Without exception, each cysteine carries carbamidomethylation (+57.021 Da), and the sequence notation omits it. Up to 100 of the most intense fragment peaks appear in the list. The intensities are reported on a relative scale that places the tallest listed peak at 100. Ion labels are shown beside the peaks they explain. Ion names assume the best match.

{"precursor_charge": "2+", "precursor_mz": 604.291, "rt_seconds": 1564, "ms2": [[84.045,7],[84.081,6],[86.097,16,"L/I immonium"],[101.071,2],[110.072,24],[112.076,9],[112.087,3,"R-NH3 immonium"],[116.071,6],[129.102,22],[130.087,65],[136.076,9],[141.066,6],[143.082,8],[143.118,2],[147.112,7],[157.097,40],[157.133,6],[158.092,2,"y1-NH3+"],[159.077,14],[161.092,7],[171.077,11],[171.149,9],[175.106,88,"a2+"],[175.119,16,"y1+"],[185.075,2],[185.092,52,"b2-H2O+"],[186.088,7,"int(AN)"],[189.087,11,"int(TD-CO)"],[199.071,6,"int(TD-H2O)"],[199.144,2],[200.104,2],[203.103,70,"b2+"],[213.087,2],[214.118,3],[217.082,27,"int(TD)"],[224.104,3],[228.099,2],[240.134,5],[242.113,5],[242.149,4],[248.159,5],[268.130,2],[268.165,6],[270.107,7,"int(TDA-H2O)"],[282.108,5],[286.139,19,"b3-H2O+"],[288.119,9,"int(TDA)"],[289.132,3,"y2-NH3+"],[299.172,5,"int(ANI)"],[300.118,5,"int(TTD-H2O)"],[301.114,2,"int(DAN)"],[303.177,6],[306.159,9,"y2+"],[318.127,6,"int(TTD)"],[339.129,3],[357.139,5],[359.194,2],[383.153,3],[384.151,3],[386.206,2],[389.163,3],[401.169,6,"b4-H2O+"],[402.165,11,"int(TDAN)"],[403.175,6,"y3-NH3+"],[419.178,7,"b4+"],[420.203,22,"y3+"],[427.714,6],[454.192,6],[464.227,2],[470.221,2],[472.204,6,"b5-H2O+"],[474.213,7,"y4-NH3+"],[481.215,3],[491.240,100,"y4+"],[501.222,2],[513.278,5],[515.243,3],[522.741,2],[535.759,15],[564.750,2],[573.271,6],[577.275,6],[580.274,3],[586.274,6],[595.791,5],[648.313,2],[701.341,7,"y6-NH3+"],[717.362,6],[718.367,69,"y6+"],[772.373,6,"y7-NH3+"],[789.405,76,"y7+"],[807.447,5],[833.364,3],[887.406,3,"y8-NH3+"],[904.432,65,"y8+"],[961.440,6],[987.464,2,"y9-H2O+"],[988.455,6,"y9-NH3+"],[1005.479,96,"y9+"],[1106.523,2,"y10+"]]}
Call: TTTDANIANMR
P(correct): 99%
Chemical formula: C47H82N16O19S; Intensity explained: 66%; Backbone bonds with an ion: 9 of 10; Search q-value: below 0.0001; Protein match: Leucine--tRNA ligase (leuS, Q0RCJ1); Protein positions: 165-175; Protein's organism: Frankia alni; Stretches of unproven order: N6-I7

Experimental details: The sample originates from Frankia alni ACN14a. Conditions of this sample: strain: ACN14a. The peptides result from digestion with trypsin. Data were collected on Q Exactive.